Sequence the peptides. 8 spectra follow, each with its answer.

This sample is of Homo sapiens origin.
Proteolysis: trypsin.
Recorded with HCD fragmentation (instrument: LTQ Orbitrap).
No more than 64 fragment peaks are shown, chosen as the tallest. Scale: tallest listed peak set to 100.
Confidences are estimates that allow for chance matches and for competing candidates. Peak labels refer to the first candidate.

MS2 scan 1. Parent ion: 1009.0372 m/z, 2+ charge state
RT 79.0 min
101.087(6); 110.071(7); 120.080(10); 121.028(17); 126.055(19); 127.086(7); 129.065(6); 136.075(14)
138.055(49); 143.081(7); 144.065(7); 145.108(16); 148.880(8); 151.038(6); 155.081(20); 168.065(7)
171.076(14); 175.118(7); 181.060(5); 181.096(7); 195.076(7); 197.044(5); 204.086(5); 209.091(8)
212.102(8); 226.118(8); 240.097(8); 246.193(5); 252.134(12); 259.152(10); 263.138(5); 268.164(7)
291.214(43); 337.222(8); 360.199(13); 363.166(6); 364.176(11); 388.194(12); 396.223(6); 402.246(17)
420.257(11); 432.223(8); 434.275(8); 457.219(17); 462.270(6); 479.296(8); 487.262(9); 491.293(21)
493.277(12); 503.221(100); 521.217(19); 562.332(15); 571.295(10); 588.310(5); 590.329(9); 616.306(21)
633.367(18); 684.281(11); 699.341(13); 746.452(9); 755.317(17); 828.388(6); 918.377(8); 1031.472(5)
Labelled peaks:
y1	291.21
y2	420.26
y3	491.29
y4	562.33
y5	633.37
y6	746.45
b1	259.15
b2	388.19
b3	503.22
b4	616.31
y2-H2O	402.25
b5-H2O	699.34
b6-H2O	828.39
a2	360.20
a4	588.31
whole tag	145.11
Proposed peptide: [+144.1021]-NEDITEPQSILAAAEK[+144.1021]
Match confidence: 99%

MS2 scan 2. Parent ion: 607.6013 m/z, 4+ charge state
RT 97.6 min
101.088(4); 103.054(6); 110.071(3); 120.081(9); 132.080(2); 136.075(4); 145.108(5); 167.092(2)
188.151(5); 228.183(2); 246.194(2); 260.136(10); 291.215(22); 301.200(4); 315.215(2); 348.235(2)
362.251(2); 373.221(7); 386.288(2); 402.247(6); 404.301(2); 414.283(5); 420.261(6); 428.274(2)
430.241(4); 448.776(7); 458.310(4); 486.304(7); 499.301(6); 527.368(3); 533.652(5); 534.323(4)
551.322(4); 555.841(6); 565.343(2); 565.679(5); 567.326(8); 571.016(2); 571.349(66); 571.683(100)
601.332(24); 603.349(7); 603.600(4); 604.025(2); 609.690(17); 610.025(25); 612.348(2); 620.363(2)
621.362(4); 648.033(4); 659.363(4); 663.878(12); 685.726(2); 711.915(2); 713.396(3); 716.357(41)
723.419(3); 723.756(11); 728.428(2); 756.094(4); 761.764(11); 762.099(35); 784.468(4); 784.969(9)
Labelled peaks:
y1	291.22
y2	420.26
y3	567.33
y5²⁺	448.78
y6²⁺	499.30
y7²⁺	555.84
y8²⁺	620.36
y9²⁺	663.88
y10³⁺	533.65
y11³⁺	571.35
y12³⁺	609.69
y13³⁺	648.03
y14³⁺	685.73
y15³⁺	723.42
b1	260.14
b2	373.22
b3	486.30
b4	601.33
b5	716.36
b7²⁺	551.32
b9²⁺	659.36
y2-H2O	402.25
a3	458.31
parent-NH3⁴⁺	603.35
internal-LK[+144.1021]	386.29
imm(F)	120.08
whole tag	145.11
y11³⁺ M+1	571.68
parent-NH3⁴⁺ M+1	603.60
y12³⁺ M+1	610.03
Proposed peptide: [+144.1021]-DLLDDLK[+144.1021]SELTGK[+144.1021]FEK[+144.1021]
Match confidence: 99%

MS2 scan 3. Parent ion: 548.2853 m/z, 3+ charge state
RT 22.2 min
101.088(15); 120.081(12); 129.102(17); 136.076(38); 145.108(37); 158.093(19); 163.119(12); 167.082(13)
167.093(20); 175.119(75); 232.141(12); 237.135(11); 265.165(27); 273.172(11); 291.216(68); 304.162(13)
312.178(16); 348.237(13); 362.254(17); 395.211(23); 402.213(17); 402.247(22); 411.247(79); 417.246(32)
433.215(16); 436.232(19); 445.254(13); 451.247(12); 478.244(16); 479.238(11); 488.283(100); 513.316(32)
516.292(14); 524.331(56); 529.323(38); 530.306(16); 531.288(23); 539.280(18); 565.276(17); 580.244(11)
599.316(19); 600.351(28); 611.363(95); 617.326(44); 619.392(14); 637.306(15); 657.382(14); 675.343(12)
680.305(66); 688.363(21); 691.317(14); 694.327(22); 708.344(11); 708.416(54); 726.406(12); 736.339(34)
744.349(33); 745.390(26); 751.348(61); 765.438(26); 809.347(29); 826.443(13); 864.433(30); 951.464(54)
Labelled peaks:
y1	175.12
y4	513.32
y5	600.35
y7	826.44
b3	529.32
b3²⁺	265.17
b4	657.38
y1-NH3	158.09
whole tag	145.11
Proposed peptide: [+144.1021]-RLDQC[+57.0215]PESPLQR
Match confidence: 90%

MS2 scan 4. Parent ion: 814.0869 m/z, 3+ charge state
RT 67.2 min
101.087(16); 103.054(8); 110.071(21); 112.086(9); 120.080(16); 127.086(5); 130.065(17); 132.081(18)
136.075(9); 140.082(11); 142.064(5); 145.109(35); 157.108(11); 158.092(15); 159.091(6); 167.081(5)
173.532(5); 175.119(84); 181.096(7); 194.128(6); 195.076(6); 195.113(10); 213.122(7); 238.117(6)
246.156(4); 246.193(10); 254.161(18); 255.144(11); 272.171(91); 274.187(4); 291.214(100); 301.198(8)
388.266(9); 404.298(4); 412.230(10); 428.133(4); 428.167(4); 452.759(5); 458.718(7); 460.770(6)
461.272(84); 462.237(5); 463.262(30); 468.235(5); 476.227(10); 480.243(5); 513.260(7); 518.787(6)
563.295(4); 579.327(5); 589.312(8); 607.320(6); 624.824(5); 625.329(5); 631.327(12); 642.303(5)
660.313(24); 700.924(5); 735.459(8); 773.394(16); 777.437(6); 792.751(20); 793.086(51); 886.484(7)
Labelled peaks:
y1	291.21
y3	463.26
y4	735.46
y5²⁺	461.27
y6²⁺	518.79
b5	660.31
b6	773.39
b7	886.48
y1-NH3	274.19
y2-NH3²⁺	195.11
y5-NH3²⁺	452.76
b4-H2O	513.26
b5-H2O	642.30
parent-CH4SO³⁺	792.75
internal-DWK[+144.1021]G	631.33
imm(W)	159.09
whole tag	145.11
parent-CH4SO³⁺ M+1	793.09
Proposed peptide: [+144.1021]-MGPTELLIEM[+15.9949]EDWK[+144.1021]GDK[+144.1021]
Match confidence: 99%

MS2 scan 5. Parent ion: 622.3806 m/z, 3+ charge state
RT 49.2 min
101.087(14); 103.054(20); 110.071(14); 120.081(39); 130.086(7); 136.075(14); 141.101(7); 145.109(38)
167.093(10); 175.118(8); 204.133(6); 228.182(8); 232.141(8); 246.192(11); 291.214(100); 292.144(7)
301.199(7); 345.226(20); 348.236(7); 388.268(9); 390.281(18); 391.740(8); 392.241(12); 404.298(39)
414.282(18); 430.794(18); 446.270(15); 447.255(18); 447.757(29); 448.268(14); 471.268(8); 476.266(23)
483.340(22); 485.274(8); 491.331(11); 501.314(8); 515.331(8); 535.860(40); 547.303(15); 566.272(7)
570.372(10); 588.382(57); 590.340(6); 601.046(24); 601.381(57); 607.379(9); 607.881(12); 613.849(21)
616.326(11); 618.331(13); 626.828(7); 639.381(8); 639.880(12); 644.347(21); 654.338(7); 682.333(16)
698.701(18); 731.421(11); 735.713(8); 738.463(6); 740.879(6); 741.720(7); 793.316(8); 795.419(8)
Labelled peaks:
y1	291.21
y2	390.28
y3	491.33
y4	588.38
y5²⁺	430.79
y7²⁺	535.86
b1	292.14
b5	682.33
b6	795.42
b9²⁺	639.38
y4-H2O	570.37
b4-CH4SO	471.27
b5-CH4SO	618.33
b6-CH4SO	731.42
a5	654.34
parent-CH4SO³⁺	601.05
internal-PLK[+144.1021]	483.34
imm(F)	120.08
whole tag	145.11
b9²⁺ M+1	639.88
Proposed peptide: [+144.1021]-M[+15.9949]VSGFIPLK[+144.1021]PTVK[+144.1021]
Match confidence: 99%

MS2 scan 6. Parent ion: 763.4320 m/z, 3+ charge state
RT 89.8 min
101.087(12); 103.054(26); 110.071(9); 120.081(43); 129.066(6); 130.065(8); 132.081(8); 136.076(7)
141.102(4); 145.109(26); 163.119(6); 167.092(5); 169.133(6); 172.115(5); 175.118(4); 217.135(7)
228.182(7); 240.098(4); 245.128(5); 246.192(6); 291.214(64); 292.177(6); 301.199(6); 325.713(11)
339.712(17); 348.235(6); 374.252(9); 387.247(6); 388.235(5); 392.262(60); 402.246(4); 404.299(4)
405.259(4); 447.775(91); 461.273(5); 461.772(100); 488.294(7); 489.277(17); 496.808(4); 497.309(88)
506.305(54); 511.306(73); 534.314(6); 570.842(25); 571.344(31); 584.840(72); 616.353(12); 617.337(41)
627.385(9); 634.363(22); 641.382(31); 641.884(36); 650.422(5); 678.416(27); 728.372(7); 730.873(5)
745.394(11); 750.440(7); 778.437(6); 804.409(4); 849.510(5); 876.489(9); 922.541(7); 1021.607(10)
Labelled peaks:
y1	291.21
y2	392.26
y3	506.31
y4	634.36
y6	876.49
b1	292.18
b3	678.42
b3²⁺	339.71
b4²⁺	388.24
b5	922.54
b5²⁺	461.77
b6	1021.61
b6²⁺	511.31
b7²⁺	584.84
b8²⁺	641.38
y2-H2O	374.25
y3-H2O	488.29
y3-NH3	489.28
y4-H2O	616.35
y4-NH3	617.34
y5-H2O	745.39
a3	650.42
internal-PF-CO	217.14
internal-PF	245.13
internal-NK[+144.1021]	387.25
imm(F)	120.08
whole tag	145.11
b8²⁺ M+1	641.88
Proposed peptide: [+144.1021]-FNK[+144.1021]PFVFLMIEQNTK[+144.1021]
Match confidence: 99%

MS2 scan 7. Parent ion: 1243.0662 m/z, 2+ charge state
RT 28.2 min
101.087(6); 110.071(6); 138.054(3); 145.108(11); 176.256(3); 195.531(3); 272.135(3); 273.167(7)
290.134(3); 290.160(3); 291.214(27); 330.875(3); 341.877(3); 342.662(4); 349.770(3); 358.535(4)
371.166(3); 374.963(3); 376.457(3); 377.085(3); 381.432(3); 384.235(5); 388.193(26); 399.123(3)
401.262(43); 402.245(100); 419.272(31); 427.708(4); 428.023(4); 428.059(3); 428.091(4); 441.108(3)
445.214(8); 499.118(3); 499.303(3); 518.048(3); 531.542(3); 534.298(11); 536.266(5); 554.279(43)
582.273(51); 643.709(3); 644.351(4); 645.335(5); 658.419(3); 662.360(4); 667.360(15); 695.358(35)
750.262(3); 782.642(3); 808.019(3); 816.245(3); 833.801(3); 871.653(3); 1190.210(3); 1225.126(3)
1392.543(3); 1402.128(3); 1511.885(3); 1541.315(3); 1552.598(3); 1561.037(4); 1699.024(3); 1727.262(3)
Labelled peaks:
y1	291.21
y2	419.27
y3	534.30
y4	662.36
b1	273.17
b2	388.19
b3	445.21
b4	582.27
b5	695.36
y2-H2O	401.26
y2-NH3	402.25
y4-H2O	644.35
y4-NH3	645.34
b2-NH3	371.17
a4	554.28
a5	667.36
internal-STT	290.13
imm(H)	110.07
whole tag	145.11
Proposed peptide: [+144.1021]-QDGHLWC[+57.0215]STTSNYEQDQK[+144.1021]
Match confidence: 99%

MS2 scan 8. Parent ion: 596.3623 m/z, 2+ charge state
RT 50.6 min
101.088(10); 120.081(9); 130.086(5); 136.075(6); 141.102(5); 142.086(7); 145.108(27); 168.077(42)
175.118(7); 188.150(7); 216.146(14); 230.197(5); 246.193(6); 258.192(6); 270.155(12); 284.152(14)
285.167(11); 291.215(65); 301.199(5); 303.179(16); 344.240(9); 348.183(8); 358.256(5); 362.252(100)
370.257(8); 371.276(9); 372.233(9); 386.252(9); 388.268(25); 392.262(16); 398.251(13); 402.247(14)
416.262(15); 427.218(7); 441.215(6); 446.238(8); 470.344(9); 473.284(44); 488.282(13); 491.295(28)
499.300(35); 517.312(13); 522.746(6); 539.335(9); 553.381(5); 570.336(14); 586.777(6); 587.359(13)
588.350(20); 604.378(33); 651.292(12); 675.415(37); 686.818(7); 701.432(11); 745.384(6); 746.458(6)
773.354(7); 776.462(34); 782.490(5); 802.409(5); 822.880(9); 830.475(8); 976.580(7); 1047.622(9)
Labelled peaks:
y1	291.22
y2	362.25
y3	491.30
y4	604.38
y5	675.42
y6	776.46
y8	976.58
b1	216.15
b2	303.18
b3	416.26
b4	517.31
b5	588.35
b6	701.43
b7	830.48
y2-H2O	344.24
y3-H2O	473.28
b2-H2O	285.17
b3-H2O	398.25
b4-H2O	499.30
b5-H2O	570.34
a1	188.15
a3	388.27
parent-H2O²⁺	587.36
whole tag	145.11
Proposed peptide: [+144.1021]-ASITALEAK[+144.1021]
Match confidence: 99%